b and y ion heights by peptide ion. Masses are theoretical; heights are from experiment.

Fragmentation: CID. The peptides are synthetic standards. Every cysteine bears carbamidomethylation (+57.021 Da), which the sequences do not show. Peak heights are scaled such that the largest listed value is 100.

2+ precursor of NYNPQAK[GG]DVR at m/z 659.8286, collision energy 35
(274.1874) 34 = y2
(278.1135) 39 = b2
(389.2143) 9 = y3
(392.1565) 12 = b3
(415.7276) 1 = y6++
(464.2540) 19 = y7++
(521.2755) 57 = y8++
(602.8071) 21 = y9++
(617.2678) 2 = b5
(631.3522) 10 = y4
(688.3049) 4 = b6
(702.3893) 9 = y5
(830.4479) 3 = y6
(927.5007) 100 = y7
(930.4428) 5 = b7
(1041.5436) 24 = y8
(1045.4697) 21 = b8
(1144.5382) 4 = b9

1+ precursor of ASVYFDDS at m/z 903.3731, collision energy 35
(336.1038) 3 = y3
(421.2082) 16 = b4
(483.1722) 22 = y4
(568.2766) 26 = b5
(646.2355) 74 = y5
(683.3035) 53 = b6
(745.3039) 24 = y6
(798.3304) 100 = b7
(832.3359) 4 = y7

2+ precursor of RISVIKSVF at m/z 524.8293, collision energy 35
(166.0863) 10 = y1
(265.1547) 8 = y2
(270.1924) 2 = b2
(297.1865) 3 = y5++
(349.2396) 4 = b6++
(352.1867) 2 = y3
(357.2245) 2 = b3
(390.2367) 2 = y7++
(392.7556) 20 = b7++
(442.2898) 100 = b8++
(456.2929) 13 = b4
(480.2816) 11 = y4
(569.3770) 73 = b5
(593.3657) 4 = y5
(697.4719) 65 = b6
(784.5040) 16 = b7
(883.5724) 11 = b8

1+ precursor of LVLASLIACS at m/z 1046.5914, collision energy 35
(326.2438) 2 = b3
(397.2809) 5 = b4
(450.2017) 2 = y4
(484.3130) 10 = b5
(563.2858) 4 = y5
(597.3970) 64 = b6
(650.3178) 39 = y6
(710.4811) 100 = b7
(721.3549) 7 = y7
(781.5182) 90 = b8
(834.4390) 16 = y8
(941.5488) 100 = b9

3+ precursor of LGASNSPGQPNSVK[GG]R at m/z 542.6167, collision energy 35
(171.1128) 4 = b2
(175.1190) 2 = y1
(242.1499) 4 = b3
(258.6663) 2 = y3++
(302.1823) 1 = y4++
(329.1819) 3 = b4
(407.7301) 100 = y6++
(417.2568) 9 = y2
(443.2249) 7 = b5
(500.2701) 3 = y8++
(516.3253) 7 = y3
(530.2569) 7 = b6
(548.7965) 12 = y9++
(592.3126) 24 = y10++
(603.3573) 11 = y4
(649.3340) 13 = y11++
(684.3311) 9 = b8
(692.8500) 16 = y12++
(717.4002) 6 = y5
(726.3655) 2 = b14++
(728.3686) 30 = y13++
(756.8793) 25 = y14++
(812.3897) 19 = b9
(814.4530) 41 = y6

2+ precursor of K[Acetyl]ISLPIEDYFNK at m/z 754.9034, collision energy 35
(261.1557) 1 = y2
(284.1969) 18 = b2
(371.2289) 14 = b3
(408.2242) 3 = y3
(484.3130) 9 = b4
(571.2875) 6 = y4
(686.3144) 4 = y5
(694.4498) 2 = b6
(815.3570) 5 = y6
(823.4924) 1 = b7
(928.4411) 1 = y7
(938.5193) 3 = b8
(1025.4939) 100 = y8
(1101.5826) 2 = b9
(1138.5779) 12 = y9
(1225.6100) 73 = y10
(1248.6511) 1 = b10
(1338.6940) 1 = y11
(1362.6940) 1 = b11

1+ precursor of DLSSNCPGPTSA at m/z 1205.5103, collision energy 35
(375.1874) 3 = y4
(432.2089) 1 = y5
(529.2617) 100 = y6
(677.2559) 3 = b6
(689.2923) 27 = y7
(774.3087) 1 = b7
(803.3352) 6 = y8
(831.3301) 7 = b8
(890.3672) 12 = y9
(977.3993) 24 = y10
(1029.4305) 16 = b10
(1090.4834) 6 = y11
(1116.4626) 15 = b11

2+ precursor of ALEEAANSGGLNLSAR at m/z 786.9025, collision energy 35
(246.1561) 14 = y2
(314.1711) 5 = b3
(333.1881) 65 = y3
(394.2247) 1 = y8++
(443.2137) 9 = b4
(446.2722) 38 = y4
(514.2507) 26 = b5
(560.3151) 91 = y5
(565.7993) 1 = y12++
(585.2878) 53 = b6
(630.3206) 8 = y13++
(673.3992) 24 = y6
(694.8419) 28 = y14++
(699.3308) 28 = b7
(730.4206) 48 = y7
(751.3839) 8 = y15++
(843.3843) 11 = b9
(874.4741) 85 = y9
(900.4058) 9 = b10
(988.5170) 100 = y10
(1013.4898) 36 = b11
(1059.5542) 78 = y11
(1127.5327) 24 = b12
(1130.5913) 32 = y12
(1240.6168) 64 = b13
(1259.6339) 16 = y13
(1327.6488) 16 = b14
(1388.6764) 2 = y14
(1398.6859) 13 = b15

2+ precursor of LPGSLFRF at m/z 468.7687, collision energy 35
(166.0863) 2 = y1
(211.1441) 4 = b2
(322.1874) 3 = y2
(355.1976) 3 = b4
(386.2292) 5 = b7++
(412.2267) 100 = y7++
(582.3398) 3 = y4
(669.3719) 3 = y5
(726.3933) 20 = y6
(771.4512) 3 = b7
(823.4461) 6 = y7

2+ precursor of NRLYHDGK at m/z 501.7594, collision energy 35
(147.1128) 1 = y1
(204.1343) 39 = y2
(271.1513) 5 = b2
(310.1454) 2 = y5++
(319.1612) 15 = y3
(342.6824) 6 = b5++
(366.6874) 6 = y6++
(384.2354) 4 = b3
(400.1959) 25 = b6++
(428.7067) 28 = b7++
(444.7379) 2 = y7++
(456.2201) 12 = y4
(547.2987) 20 = b4
(619.2834) 3 = y5
(684.3576) 33 = b5
(732.3675) 6 = y6
(799.3846) 100 = b6
(856.4060) 13 = b7

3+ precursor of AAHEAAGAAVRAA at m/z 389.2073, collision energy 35
(143.0815) 6 = b2
(161.0921) 2 = y2
(208.6344) 7 = y4++
(240.6137) 2 = b5++
(244.1530) 43 = y5++
(276.1323) 4 = b6++
(280.1404) 18 = b3
(304.6430) 8 = b7++
(308.1823) 19 = y7++
(317.1932) 34 = y3
(340.1616) 65 = b8++
(343.7008) 2 = y8++
(375.6801) 98 = b9++
(379.2194) 4 = y9++
(409.1830) 3 = b4
(416.2616) 100 = y4
(425.2143) 17 = b10++
(443.7407) 3 = y10++
(480.2201) 12 = b5
(487.2987) 77 = y5
(503.2649) 11 = b11++
(512.2701) 4 = y11++
(538.7834) 11 = b12++
(551.2573) 18 = b6
(558.3358) 4 = y6
(608.2787) 23 = b7
(615.3573) 4 = y7
(679.3158) 37 = b8
(750.3529) 9 = b9

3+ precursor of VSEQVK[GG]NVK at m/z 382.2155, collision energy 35
(147.1128) 6 = y1
(187.1077) 10 = b2
(246.1812) 5 = y2
(301.6847) 14 = y4++
(316.1503) 2 = b3
(351.2189) 13 = y5++
(360.2242) 19 = y3
(393.2112) 2 = b6++
(415.2481) 6 = y6++
(444.2089) 14 = b4
(450.2327) 3 = b7++
(479.7694) 25 = y7++
(499.7669) 5 = b8++
(523.2855) 100 = y8++
(543.2773) 6 = b5
(602.3621) 11 = y4
(701.4304) 4 = y5
(829.4890) 1 = y6
(899.4581) 2 = b7